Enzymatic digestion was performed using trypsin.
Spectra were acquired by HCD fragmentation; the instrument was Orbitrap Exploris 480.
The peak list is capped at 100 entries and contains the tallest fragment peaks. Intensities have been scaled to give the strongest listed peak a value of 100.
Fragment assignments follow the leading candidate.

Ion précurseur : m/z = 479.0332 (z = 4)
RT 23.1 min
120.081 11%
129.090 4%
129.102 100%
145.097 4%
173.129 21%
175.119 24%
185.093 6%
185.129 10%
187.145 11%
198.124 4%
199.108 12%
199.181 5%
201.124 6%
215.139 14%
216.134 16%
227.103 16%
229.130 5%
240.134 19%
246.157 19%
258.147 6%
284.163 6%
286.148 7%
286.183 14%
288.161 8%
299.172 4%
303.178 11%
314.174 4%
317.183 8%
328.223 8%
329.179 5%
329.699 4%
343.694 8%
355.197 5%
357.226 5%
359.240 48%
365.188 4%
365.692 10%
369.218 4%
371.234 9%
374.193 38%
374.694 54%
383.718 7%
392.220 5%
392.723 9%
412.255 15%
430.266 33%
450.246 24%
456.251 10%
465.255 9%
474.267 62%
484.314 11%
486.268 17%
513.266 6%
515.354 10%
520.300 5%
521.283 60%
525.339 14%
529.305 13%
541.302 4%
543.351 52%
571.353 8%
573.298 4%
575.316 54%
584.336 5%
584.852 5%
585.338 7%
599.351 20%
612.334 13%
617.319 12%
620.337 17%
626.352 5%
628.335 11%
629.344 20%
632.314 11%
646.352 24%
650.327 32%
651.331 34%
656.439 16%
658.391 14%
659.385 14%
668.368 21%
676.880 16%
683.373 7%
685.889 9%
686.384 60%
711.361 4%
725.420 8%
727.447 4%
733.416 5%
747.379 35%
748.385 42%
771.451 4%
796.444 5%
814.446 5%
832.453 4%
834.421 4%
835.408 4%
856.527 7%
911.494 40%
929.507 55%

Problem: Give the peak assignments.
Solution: 175.119: y1, 185.093: int. PS, 185.129: int. IA, 187.145: int. TL-CO, 198.124: b2-H2O, 199.108: b2-NH3, 215.139: int. TL, 216.134: b2, 229.130: y2-NH3, 240.134: int. EK-H2O, 246.157: y2, 258.147: int. EK, 284.163: int. PSV, 288.161: y5++, 299.172: b3-H2O, 314.174: int. IAE, 317.183: b3, 328.223: int. TLI, 355.197: int. EKP, 359.240: y3, 412.255: b4-H2O, 430.266: b4, 465.255: y9++, 474.267: y4, 515.354: a5, 520.300: y10-H2O++, 525.339: b5-H2O, 529.305: y10++, 543.351: b5, 575.316: y5, 584.852: b11++, 620.337: y12-H2O++, 629.344: y12++, 646.352: y6, 656.439: b6, 676.880: y13-H2O++, 685.889: y13++, 814.446: y8-H2O, 832.453: y8, 911.494: y9-H2O, 929.507: y9

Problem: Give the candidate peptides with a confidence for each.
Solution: SKTLIIAEKPSVATDLAR
ID confidence: firm
Other contenders: none close
Further peaks fit a co-eluting peptide: SIREISPEAFQR, 3+, precursor 478.26. Ions: 201.124: b2, 303.178: y2, 357.226: b3, 450.246: y3, 486.268: b4, 521.283: y4, 599.351: b5, 650.327: y5, 686.384: b6, 747.379: y6